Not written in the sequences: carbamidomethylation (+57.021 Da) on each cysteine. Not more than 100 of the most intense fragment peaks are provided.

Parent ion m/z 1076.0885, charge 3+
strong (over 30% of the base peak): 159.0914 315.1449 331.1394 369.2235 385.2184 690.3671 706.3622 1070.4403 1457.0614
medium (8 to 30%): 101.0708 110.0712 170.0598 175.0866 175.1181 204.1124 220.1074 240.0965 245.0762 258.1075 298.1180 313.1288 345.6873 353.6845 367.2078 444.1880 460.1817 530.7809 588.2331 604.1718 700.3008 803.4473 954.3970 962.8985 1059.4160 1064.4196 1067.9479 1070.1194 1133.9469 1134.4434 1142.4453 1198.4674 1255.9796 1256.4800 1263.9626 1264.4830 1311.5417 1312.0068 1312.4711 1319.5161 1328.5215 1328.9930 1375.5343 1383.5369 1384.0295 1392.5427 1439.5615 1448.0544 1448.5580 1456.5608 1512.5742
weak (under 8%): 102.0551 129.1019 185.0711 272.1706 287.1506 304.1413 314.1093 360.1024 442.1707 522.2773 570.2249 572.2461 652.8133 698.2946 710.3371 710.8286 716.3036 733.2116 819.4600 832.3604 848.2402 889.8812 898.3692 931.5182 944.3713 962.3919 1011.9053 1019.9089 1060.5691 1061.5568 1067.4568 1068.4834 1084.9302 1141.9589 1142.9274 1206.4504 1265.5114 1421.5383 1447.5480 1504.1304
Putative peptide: W(+15.99)QEQQDEDEDEDEDDEDEQIPSHPPR
Estimated probability: 0.60
Next best: other (0.40)
Measured neutral mass: 3225.244 Da
Ion assignments:
m/z 101.0708: Imm-Q
m/z 102.0551: Imm-E
m/z 110.0712: Imm-H
m/z 159.0914: Imm-W
m/z 175.0866: a_1
m/z 175.1181: y_1
m/z 240.0965: int QE-H2O
m/z 245.0762: int DE
m/z 258.1075: int QE
m/z 272.1706: y_2
m/z 313.1288: b_2-H2O
m/z 314.1093: b_2-NH3
m/z 331.1394: b_2
m/z 345.6873: y_6++
m/z 360.1024: int DED
m/z 369.2235: y_3
m/z 442.1707: b_3-H2O
m/z 460.1817: b_3
m/z 530.7809: y_9++
m/z 570.2249: b_4-H2O
m/z 588.2331: b_4
m/z 652.8133: y_11++
m/z 690.3671: y_6
m/z 698.2946: b_5-H2O
m/z 710.3371: y_12++
m/z 716.3036: b_5
m/z 803.4473: y_7
m/z 832.3604: y_14++
m/z 889.8812: y_15++
m/z 931.5182: y_8
m/z 954.3970: y_16++
m/z 1011.9053: y_17++
m/z 1133.9469: y_19++
m/z 1134.4434: y_19++ iso1
m/z 1198.4674: y_20++
m/z 1255.9796: y_21++
m/z 1256.4800: y_21++ iso1
m/z 1375.5343: y_23-NH3++
m/z 1384.0295: y_23++
m/z 1439.5615: y_24-H2O++
m/z 1448.5580: y_24++
m/z 1512.5742: y_25++

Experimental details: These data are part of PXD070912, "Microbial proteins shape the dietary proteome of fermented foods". Sample conditions: material: tempeh; extract: SDS lysate, S-Trap tryptic peptides. Proteins were digested with trypsin. Spectra were acquired by HCD fragmentation; the instrument was Orbitrap Exploris 480.